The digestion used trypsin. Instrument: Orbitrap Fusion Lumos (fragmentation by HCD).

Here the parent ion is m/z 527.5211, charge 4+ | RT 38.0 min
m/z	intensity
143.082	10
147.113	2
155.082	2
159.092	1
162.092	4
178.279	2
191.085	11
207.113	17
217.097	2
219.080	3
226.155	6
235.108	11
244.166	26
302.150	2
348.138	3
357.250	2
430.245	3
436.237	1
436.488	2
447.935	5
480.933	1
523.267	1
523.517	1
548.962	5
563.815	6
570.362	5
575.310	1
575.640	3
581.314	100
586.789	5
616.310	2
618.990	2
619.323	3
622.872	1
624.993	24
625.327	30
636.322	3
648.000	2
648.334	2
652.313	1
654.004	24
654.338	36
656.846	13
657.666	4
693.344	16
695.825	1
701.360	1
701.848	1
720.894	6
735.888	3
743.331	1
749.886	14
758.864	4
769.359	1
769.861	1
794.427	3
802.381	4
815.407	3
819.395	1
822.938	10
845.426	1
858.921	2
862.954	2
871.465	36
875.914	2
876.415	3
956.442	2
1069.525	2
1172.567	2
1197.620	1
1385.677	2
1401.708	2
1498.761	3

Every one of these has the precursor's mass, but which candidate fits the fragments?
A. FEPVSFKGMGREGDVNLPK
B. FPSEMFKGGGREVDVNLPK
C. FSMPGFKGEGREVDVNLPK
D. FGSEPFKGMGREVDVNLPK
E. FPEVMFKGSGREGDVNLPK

(C)
Matched b and y ions by option: 9 for A, 8 for B, 18 for C, 8 for D and 9 for E.

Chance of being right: 99%
Fragment annotation:
m/z 147.11: y(1)+
m/z 155.08: internal-PG
m/z 191.09: internal-SM-CO
m/z 207.11: a(2)+
m/z 217.10: b(2)-H2O+
m/z 219.08: internal-SM
m/z 226.16: y(2)-H2O+
m/z 235.11: b(2)+
m/z 244.17: y(2)+
m/z 302.15: internal-PGF
m/z 348.14: b(3)-H2O+
m/z 357.25: y(3)+
m/z 430.25: internal-PGFK
m/z 436.24: y(16)++++
m/z 436.49: y(16)++++ isotope
m/z 480.93: y(13)+++
m/z 523.27: precursor-NH3++++
m/z 523.52: precursor-NH3++++ isotope
m/z 548.96: y(15)+++
m/z 563.82: y(10)++
m/z 570.36: y(5)+
m/z 581.31: y(16)+++
m/z 616.31: internal-PGFKGE
m/z 624.99: y(17)+++
m/z 625.33: y(17)+++ isotope
m/z 648.33: y(12)-NH3++
m/z 654.00: y(18)+++
m/z 654.34: y(18)+++ isotope
m/z 656.85: y(12)++
m/z 720.89: y(13)++
m/z 769.36: b(14)++
m/z 769.86: b(14)++ isotope
m/z 794.43: y(14)++
m/z 822.94: y(15)++
m/z 862.95: y(16)-NH3++
m/z 871.47: y(16)++
m/z 875.91: b(16)++
m/z 876.42: b(16)++ isotope